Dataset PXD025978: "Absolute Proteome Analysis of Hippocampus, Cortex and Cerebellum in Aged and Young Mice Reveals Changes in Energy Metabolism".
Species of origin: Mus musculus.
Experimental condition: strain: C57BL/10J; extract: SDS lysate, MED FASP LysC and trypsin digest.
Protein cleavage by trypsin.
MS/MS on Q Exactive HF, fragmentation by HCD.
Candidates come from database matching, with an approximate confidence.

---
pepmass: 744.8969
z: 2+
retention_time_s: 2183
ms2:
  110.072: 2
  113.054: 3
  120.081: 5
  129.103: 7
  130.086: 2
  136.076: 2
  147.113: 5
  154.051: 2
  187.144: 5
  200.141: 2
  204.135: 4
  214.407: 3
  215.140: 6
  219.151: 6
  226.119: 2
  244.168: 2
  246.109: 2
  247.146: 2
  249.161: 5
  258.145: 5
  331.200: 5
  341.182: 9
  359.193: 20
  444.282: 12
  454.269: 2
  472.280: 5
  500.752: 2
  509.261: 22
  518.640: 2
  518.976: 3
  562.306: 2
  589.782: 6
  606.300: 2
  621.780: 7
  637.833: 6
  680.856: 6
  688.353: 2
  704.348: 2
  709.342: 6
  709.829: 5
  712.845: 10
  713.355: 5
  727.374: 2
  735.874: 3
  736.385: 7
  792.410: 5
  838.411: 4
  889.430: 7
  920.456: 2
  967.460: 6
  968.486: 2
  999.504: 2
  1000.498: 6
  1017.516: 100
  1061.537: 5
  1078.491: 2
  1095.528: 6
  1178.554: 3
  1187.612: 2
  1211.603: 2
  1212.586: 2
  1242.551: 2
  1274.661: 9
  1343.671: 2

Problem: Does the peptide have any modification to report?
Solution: No, none.

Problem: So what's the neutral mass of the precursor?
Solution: Neutral mass: 1487.779 Da; formula: (m/z − 1.00728) × 2.

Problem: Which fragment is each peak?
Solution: 129.103 (y1-H2O); 130.086 (y1-NH3); 147.113 (y1); 187.144 (a2); 215.140 (b2); 226.119 (int PQ); 246.109 (int TSG); 258.145 (y2-NH3); 331.200 (a4); 341.182 (b4-H2O); 359.193 (b4); 444.282 (a5); 454.269 (b5-H2O); 472.280 (b5); 500.752 (y8-NH3++); 509.261 (y8++); 562.306 (y4); 637.833 (y11++); 688.353 (y12++); 736.385 (precursor-NH3++); 792.410 (y6); 920.456 (y7); 999.504 (y8-H2O); 1000.498 (y8-NH3); 1017.516 (y8); 1187.612 (y10); 1274.661 (y11)

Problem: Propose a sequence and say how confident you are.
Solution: ITSGIPQTERMQK
Assignment confidence: very strong

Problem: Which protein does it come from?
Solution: SAP domain-containing ribonucleoprotein (Sarnp, Q9D1J3), residues 93 to 105.